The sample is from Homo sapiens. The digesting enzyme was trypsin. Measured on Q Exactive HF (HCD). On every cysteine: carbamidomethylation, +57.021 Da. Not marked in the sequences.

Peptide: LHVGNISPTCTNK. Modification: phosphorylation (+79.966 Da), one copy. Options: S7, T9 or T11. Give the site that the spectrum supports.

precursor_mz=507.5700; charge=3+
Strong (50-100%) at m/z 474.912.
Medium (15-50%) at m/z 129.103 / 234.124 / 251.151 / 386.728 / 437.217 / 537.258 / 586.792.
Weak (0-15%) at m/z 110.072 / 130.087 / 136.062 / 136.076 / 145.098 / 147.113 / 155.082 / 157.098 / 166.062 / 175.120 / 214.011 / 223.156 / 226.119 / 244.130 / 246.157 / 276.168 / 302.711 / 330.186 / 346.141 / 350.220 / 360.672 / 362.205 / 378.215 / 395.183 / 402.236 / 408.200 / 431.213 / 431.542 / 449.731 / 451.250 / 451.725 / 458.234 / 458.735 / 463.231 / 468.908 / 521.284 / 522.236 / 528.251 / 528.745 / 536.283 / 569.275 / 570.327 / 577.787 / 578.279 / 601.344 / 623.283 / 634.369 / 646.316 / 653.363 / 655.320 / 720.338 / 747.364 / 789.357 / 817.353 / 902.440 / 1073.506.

Site: S7. Peptide: LHVGNIS[Phospho]PTCTNK. What is seen for y6(2+) at 360.672, y5 at 623.283 and y6 at 720.338 fits S7 and does not fit T9. The assignment to S7 agrees with y6(2+) at 360.672, y5 at 623.283 and y6 at 720.338, while the assignment to T11 does not.

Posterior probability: 99%
Labelled peaks:
110.072	imm H
129.103	y1-H2O
130.087	y1-NH3
147.113	y1
157.098	int. VG
223.156	a2
244.130	y2-NH3
251.151	b2
350.220	b3
360.672	y6(2+)
362.205	y3
395.183	y7-H3PO4(2+)
408.200	int. HVGN
451.250	b9-H3PO4(2+)
451.725	y8-H3PO4(2+)
474.912	prec-H3PO4(3+)
521.284	b5
522.236	y4
537.258	y10-H3PO4(2+)
586.792	y11-H3PO4(2+)
623.283	y5
634.369	b6
655.320	y12-H3PO4(2+)
720.338	y6
789.357	y7-H3PO4
902.440	y8-H3PO4
1073.506	y10-H3PO4